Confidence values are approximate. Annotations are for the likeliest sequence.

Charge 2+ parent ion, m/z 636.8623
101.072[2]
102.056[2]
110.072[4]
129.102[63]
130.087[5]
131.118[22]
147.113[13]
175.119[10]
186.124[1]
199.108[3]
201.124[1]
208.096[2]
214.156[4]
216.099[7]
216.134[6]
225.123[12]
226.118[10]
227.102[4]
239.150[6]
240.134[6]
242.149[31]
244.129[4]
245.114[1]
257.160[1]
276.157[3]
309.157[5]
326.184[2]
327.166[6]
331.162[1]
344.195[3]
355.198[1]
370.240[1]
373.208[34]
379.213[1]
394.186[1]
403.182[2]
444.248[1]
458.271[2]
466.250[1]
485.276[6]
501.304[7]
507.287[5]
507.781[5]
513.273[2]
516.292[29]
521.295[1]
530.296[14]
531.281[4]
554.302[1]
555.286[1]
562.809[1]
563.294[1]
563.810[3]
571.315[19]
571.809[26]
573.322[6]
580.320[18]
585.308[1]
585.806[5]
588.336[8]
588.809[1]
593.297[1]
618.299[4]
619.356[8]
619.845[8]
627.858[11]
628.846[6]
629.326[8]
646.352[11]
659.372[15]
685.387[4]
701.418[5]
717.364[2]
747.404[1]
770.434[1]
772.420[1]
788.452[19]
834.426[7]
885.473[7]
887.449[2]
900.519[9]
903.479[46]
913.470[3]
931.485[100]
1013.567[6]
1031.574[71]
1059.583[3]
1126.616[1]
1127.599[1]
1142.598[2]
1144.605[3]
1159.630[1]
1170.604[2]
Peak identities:
y9: 1031.574
y1-H2O: 129.102
y8: 903.479
y3: 373.208
b2: 242.149
y9^2: 516.292
y10-NH3^2: 571.809
y5-NH3: 571.315
y7: 788.452
y10^2: 580.320
y1: 147.113
b2-NH3: 225.123
precursor-H2O^2: 627.858
b8: 900.519
y5: 588.336
y4: 501.304
y8-H2O: 885.473
int. SK: 216.134
b4: 485.276
y9-H2O: 1013.567
y9-NH3^2: 507.781
y9-H2O^2: 507.287
y1-NH3: 130.087
y6: 701.418
a2: 214.156
int. KD: 244.129
b6: 685.387
int. PE: 227.102
b10^2: 563.810
y2: 276.157
int. PE-CO: 199.108
int. DSLS: 403.182
Imm-E: 102.056
Imm-Q: 101.072
y10-NH3: 1142.598
b10: 1126.616
int. SL: 201.124
b7: 772.420
int. KDS: 331.162
y3-H2O: 355.198
y10: 1159.630
int. KDSL: 444.248
int. QK: 257.160
y7-H2O: 770.434
b3: 370.240
Match: IQKDSLSKPEK - 0.99
Molecular formula: C55H97N15O19; Precursor mass error: +1.2 ppm; Matched intensity: 62%; Source protein: Proliferation marker protein Ki-67 (MKI67, P46013); Position in protein: 456-466; Species: Homo sapiens

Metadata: Organism of origin: Homo sapiens. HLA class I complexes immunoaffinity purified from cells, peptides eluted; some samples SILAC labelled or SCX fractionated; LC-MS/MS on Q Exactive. Ions fragmented via HCD.